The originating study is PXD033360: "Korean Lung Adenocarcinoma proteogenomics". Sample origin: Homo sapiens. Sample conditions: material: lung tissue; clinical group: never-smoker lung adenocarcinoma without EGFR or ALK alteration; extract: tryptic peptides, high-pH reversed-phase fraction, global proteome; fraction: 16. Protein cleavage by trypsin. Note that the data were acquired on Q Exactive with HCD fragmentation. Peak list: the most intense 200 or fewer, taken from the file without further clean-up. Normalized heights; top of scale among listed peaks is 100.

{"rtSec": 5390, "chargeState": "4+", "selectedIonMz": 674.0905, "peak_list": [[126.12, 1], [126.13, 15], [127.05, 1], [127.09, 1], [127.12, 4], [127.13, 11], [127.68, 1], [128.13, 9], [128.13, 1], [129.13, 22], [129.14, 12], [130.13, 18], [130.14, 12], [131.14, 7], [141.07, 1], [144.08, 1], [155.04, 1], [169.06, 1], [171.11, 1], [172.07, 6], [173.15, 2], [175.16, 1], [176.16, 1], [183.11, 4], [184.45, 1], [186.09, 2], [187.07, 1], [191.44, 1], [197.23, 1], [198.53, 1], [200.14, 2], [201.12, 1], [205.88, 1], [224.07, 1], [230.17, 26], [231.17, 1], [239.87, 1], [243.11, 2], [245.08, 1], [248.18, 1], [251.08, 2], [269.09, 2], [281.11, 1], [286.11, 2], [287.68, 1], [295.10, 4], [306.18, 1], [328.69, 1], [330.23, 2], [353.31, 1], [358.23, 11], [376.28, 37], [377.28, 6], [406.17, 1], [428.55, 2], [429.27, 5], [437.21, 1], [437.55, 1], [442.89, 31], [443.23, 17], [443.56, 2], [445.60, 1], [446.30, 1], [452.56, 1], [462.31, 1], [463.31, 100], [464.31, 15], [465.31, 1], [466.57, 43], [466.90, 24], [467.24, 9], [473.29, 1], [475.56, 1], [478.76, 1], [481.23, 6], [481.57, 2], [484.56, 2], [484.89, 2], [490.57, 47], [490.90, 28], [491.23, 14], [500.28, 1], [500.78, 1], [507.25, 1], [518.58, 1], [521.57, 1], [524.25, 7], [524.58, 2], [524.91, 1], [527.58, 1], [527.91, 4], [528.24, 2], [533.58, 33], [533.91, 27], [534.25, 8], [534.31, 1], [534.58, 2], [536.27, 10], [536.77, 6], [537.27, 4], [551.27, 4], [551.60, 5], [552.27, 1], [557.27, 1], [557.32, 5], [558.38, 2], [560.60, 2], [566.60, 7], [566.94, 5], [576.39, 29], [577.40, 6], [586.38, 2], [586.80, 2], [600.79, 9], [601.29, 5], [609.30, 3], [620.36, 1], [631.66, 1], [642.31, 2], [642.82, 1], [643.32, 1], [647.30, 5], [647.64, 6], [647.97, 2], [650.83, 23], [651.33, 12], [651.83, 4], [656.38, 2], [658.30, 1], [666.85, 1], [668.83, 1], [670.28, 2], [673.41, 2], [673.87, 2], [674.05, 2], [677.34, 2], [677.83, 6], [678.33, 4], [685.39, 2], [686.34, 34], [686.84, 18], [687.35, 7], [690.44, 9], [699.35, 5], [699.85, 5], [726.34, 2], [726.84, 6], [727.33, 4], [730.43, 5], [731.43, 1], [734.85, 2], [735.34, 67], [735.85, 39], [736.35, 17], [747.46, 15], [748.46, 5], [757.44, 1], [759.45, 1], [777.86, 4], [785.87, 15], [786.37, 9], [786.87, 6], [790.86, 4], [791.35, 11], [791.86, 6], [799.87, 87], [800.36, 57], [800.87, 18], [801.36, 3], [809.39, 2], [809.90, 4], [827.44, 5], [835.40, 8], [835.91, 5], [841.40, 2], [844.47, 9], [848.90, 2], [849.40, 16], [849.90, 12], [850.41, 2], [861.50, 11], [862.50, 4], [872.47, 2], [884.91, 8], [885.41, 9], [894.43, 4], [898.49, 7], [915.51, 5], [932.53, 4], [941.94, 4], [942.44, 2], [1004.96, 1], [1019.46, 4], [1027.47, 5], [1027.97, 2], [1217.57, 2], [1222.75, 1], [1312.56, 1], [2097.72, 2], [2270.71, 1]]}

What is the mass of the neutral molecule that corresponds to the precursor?
Subtract 1.00728 from the m/z and multiply the result by 4: 2692.333 Da.

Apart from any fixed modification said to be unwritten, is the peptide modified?
Modified: yes (a TMT 6/10/11-plex tag on the N-terminus, oxidation on M9 and a TMT 6/10/11-plex tag on K20).

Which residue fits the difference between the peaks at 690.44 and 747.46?
Gap 57.02: glycine (G), residue mass 57.02.

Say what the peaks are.
y1 +K[TMT6plex] (376.28), y2 +S (463.31), y3 +L (576.39), y4 +N (690.44), y5 +G (747.46), y6 +N (861.50), y7 +A (932.53), b1 +[TMT6plex]-Q (358.23), b2 +A (429.27), b3 +Q (557.32), b4 +Q (685.39), b6^2 +DR (478.76), b7^2 +D (536.27), b8^2 +E (600.79), y3-18 (558.38), y5-17 (730.43), y6-17 (844.47), y7-17 (915.51), a1 (330.23), ANG internal (243.11), NGN internal (286.11), whole tag (230.17), reporter ion (126.12), reporter ion (126.13), reporter ion (127.12), reporter ion (127.13), reporter ion (128.13), reporter ion (128.13), reporter ion (129.13), reporter ion (129.14), reporter ion (130.13), reporter ion (130.14), reporter ion (131.14), whole tag M+1 (231.17), y1 M+1 (377.28), y2 M+1 (464.31), y2 M+2 (465.31), b7^2 M+1 (536.77), b7^2 M+2 (537.27), y3 M+1 (577.40), b8^2 M+1 (601.29), y5-17 M+1 (731.43), y5 M+1 (748.46), y6 M+1 (862.50)

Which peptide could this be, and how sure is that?
[TMT6plex]-QAQQDRDEM[Oxidation]ADEVANGNLSK[TMT6plex] (strong, 90%)

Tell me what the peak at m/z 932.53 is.
mz=932.53; ion=y7; description=the last 7 residues (ANGNLSK), charge 1+

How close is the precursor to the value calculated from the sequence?
Calc. m/z 674.0855, error +7.4 ppm.